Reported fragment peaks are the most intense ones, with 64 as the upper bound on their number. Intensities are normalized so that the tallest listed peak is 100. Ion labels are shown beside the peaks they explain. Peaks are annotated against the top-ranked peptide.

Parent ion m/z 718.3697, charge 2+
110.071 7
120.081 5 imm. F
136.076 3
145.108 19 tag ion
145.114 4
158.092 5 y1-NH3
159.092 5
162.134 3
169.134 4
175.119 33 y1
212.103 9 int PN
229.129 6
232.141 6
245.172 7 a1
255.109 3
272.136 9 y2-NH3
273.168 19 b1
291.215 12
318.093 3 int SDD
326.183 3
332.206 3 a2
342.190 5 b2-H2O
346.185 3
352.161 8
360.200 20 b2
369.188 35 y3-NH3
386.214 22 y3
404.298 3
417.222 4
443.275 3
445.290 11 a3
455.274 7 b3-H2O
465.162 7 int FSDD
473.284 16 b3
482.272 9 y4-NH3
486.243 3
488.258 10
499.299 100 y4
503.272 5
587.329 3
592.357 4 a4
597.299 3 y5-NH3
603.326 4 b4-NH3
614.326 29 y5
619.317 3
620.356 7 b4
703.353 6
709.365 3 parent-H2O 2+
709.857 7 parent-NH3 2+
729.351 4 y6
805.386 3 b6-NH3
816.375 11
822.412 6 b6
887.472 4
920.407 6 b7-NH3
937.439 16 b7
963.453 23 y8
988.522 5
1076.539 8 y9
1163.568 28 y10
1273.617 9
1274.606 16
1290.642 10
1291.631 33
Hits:
* [+144.1021]-QSIFSDDLPNR - 0.99
Molecular formula: C59[13C]3H98N17[15N]O21
Intensity explained: 72%
Protein: Flavin-containing monooxygenase (Gm4846, B2RWH8)
Protein positions: 282-292
Order not shown by the fragments: P9-N10

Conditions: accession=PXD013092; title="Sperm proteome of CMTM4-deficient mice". Taxon: Mus musculus. Experimental condition: material: sperm; itraq mix: Cmtm4 knockout and wild type. Cleavage enzyme: trypsin. The spectra were recorded on Q Exactive.